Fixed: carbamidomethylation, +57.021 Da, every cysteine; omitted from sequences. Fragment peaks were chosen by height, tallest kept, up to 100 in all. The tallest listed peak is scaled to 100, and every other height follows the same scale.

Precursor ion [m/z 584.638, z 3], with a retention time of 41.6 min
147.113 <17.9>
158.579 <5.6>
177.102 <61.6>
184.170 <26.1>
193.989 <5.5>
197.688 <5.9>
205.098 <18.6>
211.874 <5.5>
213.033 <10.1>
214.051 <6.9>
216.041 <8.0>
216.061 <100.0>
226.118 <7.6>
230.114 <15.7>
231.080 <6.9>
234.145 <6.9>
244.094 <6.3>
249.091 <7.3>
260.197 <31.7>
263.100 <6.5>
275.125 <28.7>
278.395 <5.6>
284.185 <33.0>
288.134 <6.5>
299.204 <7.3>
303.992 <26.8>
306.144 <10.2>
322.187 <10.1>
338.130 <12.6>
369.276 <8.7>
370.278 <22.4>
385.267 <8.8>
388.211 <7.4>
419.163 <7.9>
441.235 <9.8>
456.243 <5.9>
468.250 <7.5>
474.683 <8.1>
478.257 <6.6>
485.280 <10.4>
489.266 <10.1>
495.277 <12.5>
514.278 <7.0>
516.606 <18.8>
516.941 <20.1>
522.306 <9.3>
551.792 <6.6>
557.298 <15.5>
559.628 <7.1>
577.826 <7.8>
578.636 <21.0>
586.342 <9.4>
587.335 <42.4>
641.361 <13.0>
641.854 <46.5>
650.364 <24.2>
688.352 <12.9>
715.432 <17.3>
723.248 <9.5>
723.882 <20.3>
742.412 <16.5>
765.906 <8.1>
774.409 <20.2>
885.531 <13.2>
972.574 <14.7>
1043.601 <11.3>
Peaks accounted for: 147.113: y1, 177.102: a2, 205.098: b2, 231.080: int. TM[Oxidation]-H2O, 249.091: int. TM[Oxidation], 260.197: y2, 288.134: b3-H2O, 306.144: b3, 441.235: int. PTEL, 456.243: int. KPTE, 516.606: y14(3+), 516.941: y14(3+)+i, 522.306: y10(2+), 577.826: y11-NH3(2+), 578.636: prec-H2O(3+), 586.342: y11(2+), 587.335: y5, 641.361: y12-H2O(2+), 641.854: y12-NH3(2+), 650.364: y12(2+), 715.432: y6, 723.882: y13(2+), 742.412: y14-CH4SO(2+), 765.906: y14-NH3(2+), 774.409: y14(2+), 885.531: y8, 972.574: y9, 1043.601: y10
Leading candidate: GFTM[Oxidation]QQASGIKPTELK (prob. 99%)
Modified residues: oxidation on M4 | Formula: C76H126N20O25S | Share of listed intensity explained: 50% | Protein's organism: Danio rerio | Observed mass: 1750.892 Da

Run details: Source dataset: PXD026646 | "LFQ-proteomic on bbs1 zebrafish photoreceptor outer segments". The sample derives from Danio rerio. The sample: material: photoreceptor outer segments (retina); genotype: wild type sibling; time: adult, 5 months; extract: sucrose gradient enriched outer segments. Digest: trypsin. Instrument: Q Exactive HF, HCD.